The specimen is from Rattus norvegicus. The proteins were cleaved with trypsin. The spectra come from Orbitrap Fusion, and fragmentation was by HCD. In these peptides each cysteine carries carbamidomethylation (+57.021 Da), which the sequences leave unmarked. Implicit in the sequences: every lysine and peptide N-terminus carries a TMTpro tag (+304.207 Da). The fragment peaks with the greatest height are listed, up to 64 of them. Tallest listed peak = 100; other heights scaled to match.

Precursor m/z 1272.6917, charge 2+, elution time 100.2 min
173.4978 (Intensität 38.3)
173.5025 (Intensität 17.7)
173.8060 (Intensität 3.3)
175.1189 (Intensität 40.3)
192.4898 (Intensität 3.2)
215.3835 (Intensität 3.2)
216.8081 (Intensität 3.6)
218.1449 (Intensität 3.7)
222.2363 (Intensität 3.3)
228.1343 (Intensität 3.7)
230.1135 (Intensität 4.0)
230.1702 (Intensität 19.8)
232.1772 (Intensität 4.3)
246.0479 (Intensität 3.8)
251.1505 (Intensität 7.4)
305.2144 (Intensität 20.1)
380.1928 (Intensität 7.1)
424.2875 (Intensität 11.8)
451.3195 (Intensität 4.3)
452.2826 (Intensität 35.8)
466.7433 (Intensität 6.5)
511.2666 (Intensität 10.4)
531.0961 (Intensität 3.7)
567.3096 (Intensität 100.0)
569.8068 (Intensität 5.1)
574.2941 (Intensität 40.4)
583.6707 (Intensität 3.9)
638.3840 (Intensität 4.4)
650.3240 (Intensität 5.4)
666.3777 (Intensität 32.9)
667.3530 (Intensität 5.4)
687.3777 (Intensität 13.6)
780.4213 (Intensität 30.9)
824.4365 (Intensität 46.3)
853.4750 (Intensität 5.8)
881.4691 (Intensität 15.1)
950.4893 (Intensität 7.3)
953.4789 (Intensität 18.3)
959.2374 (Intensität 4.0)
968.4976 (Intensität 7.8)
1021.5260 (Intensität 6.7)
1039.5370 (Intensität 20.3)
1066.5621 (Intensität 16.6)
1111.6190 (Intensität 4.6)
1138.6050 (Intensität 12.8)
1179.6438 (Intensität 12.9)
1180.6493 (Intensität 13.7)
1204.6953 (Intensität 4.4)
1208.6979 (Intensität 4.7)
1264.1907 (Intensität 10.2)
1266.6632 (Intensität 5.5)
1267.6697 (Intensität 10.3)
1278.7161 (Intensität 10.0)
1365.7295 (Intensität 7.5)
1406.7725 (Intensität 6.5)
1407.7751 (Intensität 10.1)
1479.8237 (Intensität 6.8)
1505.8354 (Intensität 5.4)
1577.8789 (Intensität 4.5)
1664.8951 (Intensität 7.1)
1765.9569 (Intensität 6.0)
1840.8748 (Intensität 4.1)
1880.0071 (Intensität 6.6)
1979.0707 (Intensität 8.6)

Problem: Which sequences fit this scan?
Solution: FDVNTSAVQVLIEHIGNLDR (prob. 0.99)

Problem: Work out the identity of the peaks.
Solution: y(1) at 175.1189; internal-VQ at 228.1343; internal-HI at 251.1505; intact tag at 305.2144; internal-IEH at 380.1928; a(1) at 424.2875; b(1) at 452.2826; b(2) at 567.3096; y(5) at 574.2941; a(3) at 638.3840; b(3) at 666.3777; y(6) at 687.3777; b(4) at 780.4213; y(7) at 824.4365; a(5) at 853.4750; b(5) at 881.4691; b(6)-H2O at 950.4893; y(8) at 953.4789; b(6) at 968.4976; b(7)-H2O at 1021.5260; b(7) at 1039.5370; y(9) at 1066.5621; b(8) at 1138.6050; y(10) at 1179.6438; y(10) 13C at 1180.6493; b(9) at 1266.6632; y(11) at 1278.7161; b(10) at 1365.7295; y(12) at 1406.7725; y(12) 13C at 1407.7751; y(13) at 1505.8354

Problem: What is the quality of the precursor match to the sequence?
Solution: Computed m/z 1272.6907, giving +0.8 ppm error.

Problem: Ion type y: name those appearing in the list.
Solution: y1, y5, y6, y7, y8, y9, y10, y11, y12 and y13.

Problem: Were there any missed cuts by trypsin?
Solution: Count: 0.

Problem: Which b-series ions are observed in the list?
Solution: b1, b2, b3, b4, b5, b6, b7, b8, b9 and b10.